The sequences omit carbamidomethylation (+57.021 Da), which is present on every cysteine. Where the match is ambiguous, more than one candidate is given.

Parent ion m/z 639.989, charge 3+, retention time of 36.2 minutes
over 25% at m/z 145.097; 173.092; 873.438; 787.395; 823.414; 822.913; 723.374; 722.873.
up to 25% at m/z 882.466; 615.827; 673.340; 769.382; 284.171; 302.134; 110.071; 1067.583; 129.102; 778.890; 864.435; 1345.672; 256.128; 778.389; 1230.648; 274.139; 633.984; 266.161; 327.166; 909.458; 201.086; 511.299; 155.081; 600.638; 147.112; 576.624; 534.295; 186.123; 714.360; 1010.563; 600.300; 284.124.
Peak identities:
- 110.071: immonium H
- 129.102: y1-18
- 145.097: a2
- 147.112: y1
- 155.081: b2-18
- 173.092: b2
- 186.123: int(GK)
- 201.086: int(AE)
- 256.128: b3-18
- 266.161: y2-18
- 274.139: b3
- 284.124: int(TAE-18)
- 284.171: y2
- 302.134: int(TAE)
- 327.166: b4-18
- 511.299: y4
- 534.295: y9^2
- 615.827: y10^2
- 633.984: precursor-18^3
- 673.340: y11^2
- 714.360: y12-17^2
- 722.873: y12^2
- 723.374: y12^2 13C
- 769.382: y6
- 778.389: y13-18^2
- 778.890: y13-18^2 13C
- 787.395: y13^2
- 822.913: y14^2
- 823.414: y14^2 13C
- 864.435: y15-18^2
- 873.438: y15^2
- 882.466: y7
- 1010.563: y8
- 1067.583: y9
- 1230.648: y10
- 1345.672: y11
Likeliest peptide: TATAEVDYGKLEENLHK
Estimated confidence: 0.99
Mods: none | Calculated mass: 1916.9480 Da | Explained intensity: 97% | Bond coverage: 13 of 16 | From protein: 4-hydroxy-2-oxoglutarate aldolase, mitochondrial (HOGA1, Q86XE5) | Organism: Homo sapiens | Neutral mass: 1916.945 Da | Residues the ladder does not order: T1-A2, N14-L15

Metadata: The sample was sourced from Homo sapiens. Ion dissociation was performed by HCD.